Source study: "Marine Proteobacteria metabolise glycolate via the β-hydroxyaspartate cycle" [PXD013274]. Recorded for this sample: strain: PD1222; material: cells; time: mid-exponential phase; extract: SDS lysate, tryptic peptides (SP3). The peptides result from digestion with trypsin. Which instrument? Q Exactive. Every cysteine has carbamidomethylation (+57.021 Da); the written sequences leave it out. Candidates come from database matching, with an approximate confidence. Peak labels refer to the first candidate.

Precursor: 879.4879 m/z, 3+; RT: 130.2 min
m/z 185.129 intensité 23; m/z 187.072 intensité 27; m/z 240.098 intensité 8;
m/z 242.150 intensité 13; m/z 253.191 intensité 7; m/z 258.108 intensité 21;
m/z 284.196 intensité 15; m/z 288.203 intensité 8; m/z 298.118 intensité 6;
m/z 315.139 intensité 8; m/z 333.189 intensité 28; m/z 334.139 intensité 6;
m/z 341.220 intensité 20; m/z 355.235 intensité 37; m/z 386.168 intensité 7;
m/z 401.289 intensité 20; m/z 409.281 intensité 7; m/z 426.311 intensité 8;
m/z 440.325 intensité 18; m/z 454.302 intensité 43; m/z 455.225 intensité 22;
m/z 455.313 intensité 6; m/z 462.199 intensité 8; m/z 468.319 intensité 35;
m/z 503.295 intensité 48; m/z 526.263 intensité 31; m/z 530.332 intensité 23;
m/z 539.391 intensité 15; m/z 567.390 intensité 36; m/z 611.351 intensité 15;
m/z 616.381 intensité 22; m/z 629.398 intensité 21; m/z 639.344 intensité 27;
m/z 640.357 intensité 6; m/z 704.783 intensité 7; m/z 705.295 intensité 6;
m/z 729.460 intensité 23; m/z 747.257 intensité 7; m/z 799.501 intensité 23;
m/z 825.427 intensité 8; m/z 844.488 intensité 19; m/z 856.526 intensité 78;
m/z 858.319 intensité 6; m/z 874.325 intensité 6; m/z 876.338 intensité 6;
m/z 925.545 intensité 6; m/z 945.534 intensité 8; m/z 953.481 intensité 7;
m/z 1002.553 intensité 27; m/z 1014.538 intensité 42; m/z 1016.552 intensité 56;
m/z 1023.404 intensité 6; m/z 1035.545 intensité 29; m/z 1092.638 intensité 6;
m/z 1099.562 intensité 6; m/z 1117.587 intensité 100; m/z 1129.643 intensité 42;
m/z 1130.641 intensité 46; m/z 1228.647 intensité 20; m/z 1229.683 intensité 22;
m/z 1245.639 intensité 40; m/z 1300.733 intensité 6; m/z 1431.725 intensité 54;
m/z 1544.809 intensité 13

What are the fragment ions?
y3 +SAR = 333.19, y5 +GL = 503.30, y6 +I = 616.38, y7 +L = 729.46, y8 +D = 844.49, y9 +T = 945.53, y10 +G = 1002.55, y11 +D = 1117.59, y12 +Q = 1245.64, y13 +W = 1431.73, y14 +I = 1544.81, y20++ = 1035.55, b2 +AL = 185.13, b4 +IG = 355.24, b5 +L = 468.32, b6 +V = 567.39, b12 = 1092.64, y11-H2O = 1099.56, a5 = 440.33, a6 = 539.39, int. LIG = 284.20, int. PATGQ = 455.23, int. PATGQA = 526.26

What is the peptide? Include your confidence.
{"ALIGLVPATGQAIWQDGTDLIGLSAR": "near certain"}
Apparently also in the isolation window: QECETDLFGEQAVLCGGLVELIR, charge 3, m/z 879.43; its peaks: b2 = 258.11, y2 = 288.20, y3 = 401.29, y4 = 530.33, y5 = 629.40, y7 = 799.50, y8 = 856.53, b7 = 876.34, y9 = 1016.55, b8 = 1023.40, y10 = 1129.64